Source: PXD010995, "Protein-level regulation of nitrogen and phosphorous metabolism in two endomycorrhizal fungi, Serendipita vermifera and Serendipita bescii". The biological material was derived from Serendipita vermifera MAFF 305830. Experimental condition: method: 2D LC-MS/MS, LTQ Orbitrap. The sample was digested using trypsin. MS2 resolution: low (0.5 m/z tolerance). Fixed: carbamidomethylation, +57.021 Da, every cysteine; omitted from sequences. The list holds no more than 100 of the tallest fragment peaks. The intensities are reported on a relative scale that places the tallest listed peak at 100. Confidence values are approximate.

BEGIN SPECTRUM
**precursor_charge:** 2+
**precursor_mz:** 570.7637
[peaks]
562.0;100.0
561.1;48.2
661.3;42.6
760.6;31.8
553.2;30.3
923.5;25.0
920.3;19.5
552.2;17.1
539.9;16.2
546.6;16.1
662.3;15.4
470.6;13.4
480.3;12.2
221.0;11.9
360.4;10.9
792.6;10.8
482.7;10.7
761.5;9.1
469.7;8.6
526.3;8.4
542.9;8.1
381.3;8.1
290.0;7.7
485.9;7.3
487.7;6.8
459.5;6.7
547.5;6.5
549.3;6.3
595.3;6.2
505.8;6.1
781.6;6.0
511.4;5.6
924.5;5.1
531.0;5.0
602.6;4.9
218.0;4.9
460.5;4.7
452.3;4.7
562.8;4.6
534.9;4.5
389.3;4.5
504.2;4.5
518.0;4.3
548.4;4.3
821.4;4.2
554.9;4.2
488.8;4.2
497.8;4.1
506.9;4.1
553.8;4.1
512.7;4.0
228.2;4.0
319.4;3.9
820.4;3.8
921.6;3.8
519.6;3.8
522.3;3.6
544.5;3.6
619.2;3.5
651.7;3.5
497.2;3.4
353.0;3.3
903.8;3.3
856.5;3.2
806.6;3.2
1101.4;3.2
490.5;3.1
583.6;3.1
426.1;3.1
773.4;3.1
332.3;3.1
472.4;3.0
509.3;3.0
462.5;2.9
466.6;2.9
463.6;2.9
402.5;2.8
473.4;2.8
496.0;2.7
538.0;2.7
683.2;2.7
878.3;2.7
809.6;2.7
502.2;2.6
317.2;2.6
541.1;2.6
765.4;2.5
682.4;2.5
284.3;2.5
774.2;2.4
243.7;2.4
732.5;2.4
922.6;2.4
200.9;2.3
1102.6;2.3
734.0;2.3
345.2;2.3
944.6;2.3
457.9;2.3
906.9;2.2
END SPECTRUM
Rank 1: GCYVDSVNAR 98%
PTMs: only the fixed ones
Monoisotopic mass: 1139.5030 Da
Precursor mass error: +8.7 ppm
Cleavages seen: 6 of 9
Measured neutral mass: 1139.513 Da
Interpreted peaks:
ion	m/z
precursor-H2O++	562.0
y6	661.3
y7	760.6
y8	923.5
y5	546.6
y6 13C	662.3
b4	480.3
y3	360.4
y7 13C	761.5
b3	381.3
y4	459.5
y5 13C	547.5
b5	595.3
b7	781.6
y8 13C	924.5
b6	682.4